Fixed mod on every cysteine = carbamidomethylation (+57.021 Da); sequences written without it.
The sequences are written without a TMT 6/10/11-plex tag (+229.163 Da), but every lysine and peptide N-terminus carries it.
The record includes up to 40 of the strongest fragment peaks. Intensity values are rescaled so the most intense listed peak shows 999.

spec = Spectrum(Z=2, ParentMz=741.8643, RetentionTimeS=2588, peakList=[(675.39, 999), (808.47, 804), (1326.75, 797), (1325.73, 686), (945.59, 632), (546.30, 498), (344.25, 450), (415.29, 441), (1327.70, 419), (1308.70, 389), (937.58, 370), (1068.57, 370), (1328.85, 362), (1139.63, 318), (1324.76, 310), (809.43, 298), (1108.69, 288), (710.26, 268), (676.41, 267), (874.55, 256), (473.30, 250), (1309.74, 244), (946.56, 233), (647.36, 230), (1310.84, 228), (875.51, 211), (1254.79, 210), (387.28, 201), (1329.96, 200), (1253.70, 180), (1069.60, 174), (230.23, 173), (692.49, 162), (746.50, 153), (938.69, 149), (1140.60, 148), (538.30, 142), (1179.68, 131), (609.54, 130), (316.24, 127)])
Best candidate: NAMEAQAYAER - 99%
Molecular formula: C59[13C]4H100N17[15N]O21S
Monoisotopic mass: 1481.7136 Da
From protein: UBA domain-containing protein (PECAL_1P16660, A0A8J2S6A4)
Neutral mass: 1481.714 Da
Order not shown by the fragments: none
What each peak is:
- a1, 316.24
- b1, 344.25
- a2, 387.28
- b2, 415.29
- y4, 538.30
- b3, 546.30
- y5, 609.54
- a4, 647.36
- b4, 675.39
- b4 M+1, 676.41
- b5, 746.50
- y7, 808.47
- y7 M+1, 809.43
- b6, 874.55
- y8, 937.58
- y8 M+1, 938.69
- b7, 945.59
- b7 M+1, 946.56
- y9, 1068.57
- y9 M+1, 1069.60
- b8, 1108.69
- y10, 1139.63
- y10 M+1, 1140.60
- b9, 1179.68
- b10, 1308.70
- b10 M+1, 1309.74

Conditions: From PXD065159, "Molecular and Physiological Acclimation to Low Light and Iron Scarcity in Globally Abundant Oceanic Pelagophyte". Sample species: Pelagomonas calceolata. Experimental condition: strain: CCMP1756; material: cells; medium: Aquil synthetic seawater; mixed conditions: iron replete, deplete and resupply at high and low light, day and night, plus pooled reference; fraction: 10. The sample was digested using trypsin. Fragmentation by CID; spectra measured on LTQ Orbitrap Velos. Low-resolution MS/MS; allow 0.5 m/z on fragment masses.